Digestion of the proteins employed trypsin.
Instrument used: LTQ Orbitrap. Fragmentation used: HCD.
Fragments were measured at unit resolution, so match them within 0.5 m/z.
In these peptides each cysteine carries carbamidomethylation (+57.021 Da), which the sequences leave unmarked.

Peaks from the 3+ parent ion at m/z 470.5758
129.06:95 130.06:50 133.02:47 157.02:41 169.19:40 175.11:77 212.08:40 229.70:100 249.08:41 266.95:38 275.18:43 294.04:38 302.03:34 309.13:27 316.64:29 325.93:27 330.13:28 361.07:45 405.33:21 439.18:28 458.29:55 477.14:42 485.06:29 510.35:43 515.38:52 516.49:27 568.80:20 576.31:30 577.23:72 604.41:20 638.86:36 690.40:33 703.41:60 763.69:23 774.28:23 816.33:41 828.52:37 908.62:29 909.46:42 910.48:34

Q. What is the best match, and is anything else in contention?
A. QQAEHLSTGPVSR (confidence 0.99)

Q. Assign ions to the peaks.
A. 157.02 [y1-H2O], 175.11 [y1], 309.13 [y6(2+)], 361.07 [y3], 439.18 [b4-H2O or b8-H2O(2+)], 458.29 [y4], 477.14 [y9(2+) or b9(2+)], 515.38 [y5], 568.80 [y11-NH3(2+) or y11-H2O(2+)], 577.23 [y11(2+)], 703.41 [y7], 816.33 [y8]

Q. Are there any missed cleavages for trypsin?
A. Missed cleavages: none.